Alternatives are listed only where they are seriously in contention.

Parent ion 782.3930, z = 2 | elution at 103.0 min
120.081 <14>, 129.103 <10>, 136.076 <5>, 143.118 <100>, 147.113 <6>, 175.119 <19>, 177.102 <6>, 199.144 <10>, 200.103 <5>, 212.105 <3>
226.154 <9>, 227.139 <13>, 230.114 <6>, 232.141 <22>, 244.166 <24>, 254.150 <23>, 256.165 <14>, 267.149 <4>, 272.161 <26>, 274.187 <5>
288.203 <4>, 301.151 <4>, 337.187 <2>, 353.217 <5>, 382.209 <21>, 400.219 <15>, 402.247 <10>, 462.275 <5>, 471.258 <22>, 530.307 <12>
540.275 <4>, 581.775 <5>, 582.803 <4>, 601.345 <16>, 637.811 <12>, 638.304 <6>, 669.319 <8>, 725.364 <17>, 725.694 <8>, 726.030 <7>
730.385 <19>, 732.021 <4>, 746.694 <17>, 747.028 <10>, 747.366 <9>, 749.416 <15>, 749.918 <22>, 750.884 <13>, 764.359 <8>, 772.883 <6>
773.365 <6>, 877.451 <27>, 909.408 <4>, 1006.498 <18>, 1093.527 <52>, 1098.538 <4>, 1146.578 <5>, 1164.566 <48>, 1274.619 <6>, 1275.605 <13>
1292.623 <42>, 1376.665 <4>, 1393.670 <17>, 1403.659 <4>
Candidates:
1) (+57.02)-ITQASEFEAQQVR, probability 85%
Formula: C66H106N20O24; Theoretical neutral mass: 1562.7689 Da; Error: +1.6 ppm; Share of listed intensity explained: 67%; Bond coverage: 12 of 12; Measured neutral mass: 1562.771 Da; Order taken from the database: none
Assigned peaks: {"imm(F)": 120.081, "a1": 143.118, "y1": 175.119, "QA internal": 200.103, "TQ-H2O internal": 212.105, "TQ internal": 230.114, "a2": 244.166, "b2-H2O": 254.150, "b2": 272.161, "y2": 274.187, "TQA internal": 301.151, "b3-H2O": 382.209, "b3": 400.219, "y3": 402.247, "b4": 471.258, "y4": 530.307, "b5-H2O": 540.275, "y5": 601.345, "y11-H2O^2": 637.811, "y11-NH3^2": 638.304, "b6-H2O": 669.319, "y6": 730.385, "y7": 877.451, "y8": 1006.498, "y9": 1093.527, "y10": 1164.566, "y11-H2O": 1274.619, "y11-NH3": 1275.605, "y11": 1292.623, "y12": 1393.670}

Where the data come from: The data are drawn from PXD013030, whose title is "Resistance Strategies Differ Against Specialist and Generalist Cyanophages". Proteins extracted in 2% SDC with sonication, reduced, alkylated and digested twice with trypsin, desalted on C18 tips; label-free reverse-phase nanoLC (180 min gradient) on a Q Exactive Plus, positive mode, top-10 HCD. Sample conditions: organism: Synechococcus; treatment: cyanophage infection. Proteins were subjected to digestion with trypsin. Fragmentation | HCD.